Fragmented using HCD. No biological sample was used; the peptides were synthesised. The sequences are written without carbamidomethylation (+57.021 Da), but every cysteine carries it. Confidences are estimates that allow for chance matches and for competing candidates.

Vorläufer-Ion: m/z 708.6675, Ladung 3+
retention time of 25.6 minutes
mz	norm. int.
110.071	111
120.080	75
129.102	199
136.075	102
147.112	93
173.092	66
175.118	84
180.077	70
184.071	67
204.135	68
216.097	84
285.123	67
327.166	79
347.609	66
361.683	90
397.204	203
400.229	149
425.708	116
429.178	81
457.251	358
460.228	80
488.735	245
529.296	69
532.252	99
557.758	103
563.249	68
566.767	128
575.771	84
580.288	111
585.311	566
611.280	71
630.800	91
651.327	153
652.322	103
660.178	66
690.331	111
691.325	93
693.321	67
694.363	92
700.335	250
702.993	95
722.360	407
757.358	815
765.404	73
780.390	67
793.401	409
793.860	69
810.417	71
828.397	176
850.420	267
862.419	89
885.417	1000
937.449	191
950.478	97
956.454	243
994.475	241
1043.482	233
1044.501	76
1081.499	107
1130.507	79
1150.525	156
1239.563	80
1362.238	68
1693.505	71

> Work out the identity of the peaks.
* 175.118 = y_1
* 400.229 = y_3
* 457.251 = y_4
* 585.311 = y_6
* 700.335 = y_7
* 757.358 = y_8
* 828.397 = y_9
* 885.417 = y_10
* 956.454 = y_11
* 1043.482 = y_12
* 1130.507 = y_13
* 580.288 = b_4
* 651.327 = b_5
* 722.360 = b_6
* 361.683 = b_6 2+
* 793.401 = b_7
* 397.204 = b_7 2+
* 850.420 = b_8
* 425.708 = b_8 2+
* 937.449 = b_9
* 994.475 = b_10
* 1081.499 = b_11
* 1239.563 = b_13
* 460.228 = b_9-H2O 2+
* 488.735 = b_10-H2O 2+
* 532.252 = b_11-H2O 2+
* 1150.525 = b_12-H2O
* 575.771 = b_12-H2O 2+
* 611.280 = b_13-H2O 2+
* 694.363 = a_6
* 765.404 = a_7
* 702.993 = parent-NH3 3+
* 216.097 = AGS internal
* 120.080 = imm. F

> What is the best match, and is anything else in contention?
* RFFEAAAGSGSSAGAGDGAGPQR (99%)

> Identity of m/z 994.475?
mz=994.475; ion=b_10; description=the first 10 residues (RFFEAAAGSG), charge 1+

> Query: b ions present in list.
b4, b5, b6, b7, b8, b9, b10, b11 and b13.

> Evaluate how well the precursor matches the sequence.
Expected m/z 708.6666; deviation +1.2 ppm.